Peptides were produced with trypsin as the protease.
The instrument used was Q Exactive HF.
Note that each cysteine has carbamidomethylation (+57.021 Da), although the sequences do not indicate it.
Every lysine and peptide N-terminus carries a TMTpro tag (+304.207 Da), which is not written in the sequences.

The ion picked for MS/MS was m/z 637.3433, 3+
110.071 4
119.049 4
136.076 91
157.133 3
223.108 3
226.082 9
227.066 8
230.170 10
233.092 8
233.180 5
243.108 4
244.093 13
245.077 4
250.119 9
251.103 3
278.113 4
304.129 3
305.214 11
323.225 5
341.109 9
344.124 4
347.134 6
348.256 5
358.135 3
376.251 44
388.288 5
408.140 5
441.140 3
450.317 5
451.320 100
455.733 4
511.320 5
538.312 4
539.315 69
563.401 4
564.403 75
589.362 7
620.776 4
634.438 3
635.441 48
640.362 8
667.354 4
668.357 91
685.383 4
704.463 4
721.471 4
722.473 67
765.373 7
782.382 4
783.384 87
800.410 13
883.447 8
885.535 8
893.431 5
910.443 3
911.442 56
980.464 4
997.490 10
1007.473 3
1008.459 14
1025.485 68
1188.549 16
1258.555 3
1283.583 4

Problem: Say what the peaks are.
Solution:
y1	451.320
y2	564.403
y3	635.441
y4	722.473
y5	885.535
b1	376.251
b2	539.315
b3	668.357
b4	783.384
b5	911.442
b6	1025.485
b7	1188.549
y4-H2O	704.463
b4-H2O	765.373
b5-H2O	893.431
b6-H2O	1007.473
b6-NH3	1008.459
b8-NH3	1258.555
a1	348.256
a2	511.320
a3	640.362
a5	883.447
a6	997.490
int YS-CO	223.108
int ED-H2O	227.066
int YS-H2O	233.092
int QN	243.108
int DQ	244.093
int ED	245.077
int NY-CO	250.119
int YS	251.103
int NY	278.113
int DQN	358.135
int YED	408.140
imm Y	136.076
intact tag	305.214

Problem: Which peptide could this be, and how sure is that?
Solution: AYEDQNYSALK (0.99)

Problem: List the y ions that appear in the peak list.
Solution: y1, y2, y3, y4 and y5.

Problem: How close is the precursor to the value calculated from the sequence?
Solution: Using the theoretical m/z of 637.3432, one obtains an error of +0.1 ppm.

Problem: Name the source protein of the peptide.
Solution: Calpain-5 (Capn5, G3V7U6), residues 117 to 127.

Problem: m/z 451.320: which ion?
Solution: That's y1 at m/z 451.320, in other words the last residue (K), charge 1+.